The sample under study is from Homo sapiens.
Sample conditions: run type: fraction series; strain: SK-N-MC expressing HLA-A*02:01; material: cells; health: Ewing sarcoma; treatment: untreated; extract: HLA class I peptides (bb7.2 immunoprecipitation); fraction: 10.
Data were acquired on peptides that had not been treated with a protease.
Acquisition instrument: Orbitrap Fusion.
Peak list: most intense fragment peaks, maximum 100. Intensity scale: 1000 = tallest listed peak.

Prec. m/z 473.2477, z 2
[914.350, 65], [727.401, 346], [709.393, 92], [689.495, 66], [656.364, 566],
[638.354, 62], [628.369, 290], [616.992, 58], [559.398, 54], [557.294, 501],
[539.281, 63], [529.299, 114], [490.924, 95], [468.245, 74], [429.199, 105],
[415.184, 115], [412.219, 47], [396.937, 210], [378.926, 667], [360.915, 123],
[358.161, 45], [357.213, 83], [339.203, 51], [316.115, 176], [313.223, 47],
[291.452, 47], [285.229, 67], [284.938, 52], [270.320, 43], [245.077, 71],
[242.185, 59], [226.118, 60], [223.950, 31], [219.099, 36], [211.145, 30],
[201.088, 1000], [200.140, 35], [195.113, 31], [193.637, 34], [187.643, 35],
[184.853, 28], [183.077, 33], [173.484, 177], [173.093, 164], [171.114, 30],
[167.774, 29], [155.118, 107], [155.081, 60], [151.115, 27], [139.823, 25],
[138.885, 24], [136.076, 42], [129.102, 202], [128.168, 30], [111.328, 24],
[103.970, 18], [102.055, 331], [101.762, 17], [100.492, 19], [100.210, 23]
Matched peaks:
  102.055 Imm-E
  171.114 int(AV)
  201.088 y2-H2O+
  219.099 y2+
  242.185 b2+
  245.077 int(DE)
  316.115 int(DEA)
  339.203 b3-H2O+
  357.213 b3+
  358.161 int(LDE)
  415.184 int(DEAV)
  429.199 int(LDEA)
  468.245 b4-H2O+
  529.299 a5+
  539.281 b5-H2O+
  557.294 b5+
  628.369 a6+
  638.354 b6-H2O+
  656.364 b6+
  709.393 b7-H2O+
  727.401 b7+
Match: KLDEAVAEA 99%
Calculated monoisotopic mass: 944.4815 Da | Precursor error: -0.7 ppm | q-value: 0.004 | Protein match: Adenosylhomocysteinase (AHCY, P23526) | Residues: 389-397 | Protein's organism: Homo sapiens | Measured neutral mass: 944.481 Da